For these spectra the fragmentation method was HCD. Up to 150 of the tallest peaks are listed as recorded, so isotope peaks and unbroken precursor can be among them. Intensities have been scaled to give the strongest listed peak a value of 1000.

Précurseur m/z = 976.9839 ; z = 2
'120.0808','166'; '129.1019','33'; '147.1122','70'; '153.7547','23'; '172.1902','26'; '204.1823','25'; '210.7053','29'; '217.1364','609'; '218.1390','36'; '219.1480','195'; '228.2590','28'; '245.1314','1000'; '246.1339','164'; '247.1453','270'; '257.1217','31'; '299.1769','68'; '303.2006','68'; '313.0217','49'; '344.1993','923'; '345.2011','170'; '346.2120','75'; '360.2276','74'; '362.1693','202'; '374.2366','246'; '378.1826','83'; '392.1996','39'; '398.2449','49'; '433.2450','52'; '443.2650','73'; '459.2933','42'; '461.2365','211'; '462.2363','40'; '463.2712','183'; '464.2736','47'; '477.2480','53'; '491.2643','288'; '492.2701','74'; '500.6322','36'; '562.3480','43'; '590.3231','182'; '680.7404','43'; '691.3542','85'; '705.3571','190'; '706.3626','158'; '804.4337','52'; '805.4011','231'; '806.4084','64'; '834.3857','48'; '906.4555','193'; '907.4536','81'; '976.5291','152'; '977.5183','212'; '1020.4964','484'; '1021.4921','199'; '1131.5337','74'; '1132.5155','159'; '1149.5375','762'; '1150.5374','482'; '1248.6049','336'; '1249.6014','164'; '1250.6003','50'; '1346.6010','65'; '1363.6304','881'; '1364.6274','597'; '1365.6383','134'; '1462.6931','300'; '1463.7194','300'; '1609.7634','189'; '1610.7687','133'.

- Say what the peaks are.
  y1+ +K = 147.1122 | y3+ +GV = 303.2006 | y4+ +A = 374.2366 | y6+ +SE = 590.3231 | y7+ +T = 691.3542 | y8+ +N = 805.4011 | y9+ +T = 906.4555 | y10+ +N = 1020.4964 | y11+ +E = 1149.5375 | y12+ +V = 1248.6049 | y14+ +VD = 1462.6931 | y15+ +F = 1609.7634 | b2+ +ML = 245.1314 | b3+ +V = 344.1993 | b4+ +F = 491.2643 | b6+ +VD = 705.3571 | b7+ +V = 804.4337 | b12+ = 1363.6304 | y1-H2O+ = 129.1019 | y11-NH3+ = 1132.5155 | y13-NH3+ = 1346.6010 | b10-NH3+ = 1131.5337 | a2+ = 217.1364 | a4+ = 463.2712 | VF-CO internal = 219.1480 | VF internal = 247.1453 | VFV internal = 346.2120 | LVF internal = 360.2276 | FVD internal = 362.1693 | LVFV internal = 459.2933 | VFVD internal = 461.2365 | imm F = 120.0808 | a2+ isotope = 218.1390 | b2+ isotope = 246.1339 | b3+ isotope = 345.2011 | VFVD internal isotope = 462.2363 | a4+ isotope = 464.2736 | b4+ isotope = 492.2701 | b6+ isotope = 706.3626 | y8+ isotope = 806.4084 | y9+ isotope = 907.4536 | y10+ isotope = 1021.4921 | y11+ isotope = 1150.5374 | y12+ isotope = 1249.6014 | y12+ 2nd isotope = 1250.6003 | b12+ isotope = 1364.6274 | b12+ 2nd isotope = 1365.6383 | y15+ isotope = 1610.7687

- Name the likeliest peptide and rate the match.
  1. MLVFVDVENTNTSEAGVK - firm, 99%

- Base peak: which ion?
  What appears at m/z 245.1314 is b2+, namely the first 2 residues (ML), charge 1+.